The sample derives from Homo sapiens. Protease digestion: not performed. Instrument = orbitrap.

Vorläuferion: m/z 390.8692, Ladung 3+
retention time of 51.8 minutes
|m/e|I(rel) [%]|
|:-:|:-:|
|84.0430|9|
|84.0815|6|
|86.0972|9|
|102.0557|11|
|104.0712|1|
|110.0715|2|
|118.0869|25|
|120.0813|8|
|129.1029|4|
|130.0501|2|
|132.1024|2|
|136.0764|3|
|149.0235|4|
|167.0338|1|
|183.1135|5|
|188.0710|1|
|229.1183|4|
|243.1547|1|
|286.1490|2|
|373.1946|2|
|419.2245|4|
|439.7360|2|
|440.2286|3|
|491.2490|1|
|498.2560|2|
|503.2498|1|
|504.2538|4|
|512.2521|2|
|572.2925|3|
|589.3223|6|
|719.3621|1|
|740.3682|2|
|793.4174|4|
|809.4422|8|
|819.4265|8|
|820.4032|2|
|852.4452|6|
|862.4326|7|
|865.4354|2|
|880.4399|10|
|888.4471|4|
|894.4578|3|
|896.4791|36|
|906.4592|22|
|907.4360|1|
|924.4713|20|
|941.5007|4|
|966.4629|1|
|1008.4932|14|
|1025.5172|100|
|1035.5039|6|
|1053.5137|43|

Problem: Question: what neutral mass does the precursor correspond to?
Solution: First m/z − 1.00728, then × 3: 1169.586 Da.

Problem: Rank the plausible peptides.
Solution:
* REFRFTSEV (confidence 0.99)

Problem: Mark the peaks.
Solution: 102.0557 [Imm-E], 118.0869 [y1], 120.0813 [Imm-F], 229.1183 [y2-H2O], 286.1490 [b2], 419.2245 [b6(2+)], 572.2925 [b4-NH3], 589.3223 [b4], 719.3621 [b5-NH3], 819.4265 [b6-H2O], 896.4791 [a7], 906.4592 [b7-H2O], 907.4360 [b7-NH3], 924.4713 [b7], 1025.5172 [a8], 1035.5039 [b8-H2O], 1053.5137 [b8]

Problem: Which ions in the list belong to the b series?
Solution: b2, b4, b6, b7 and b8.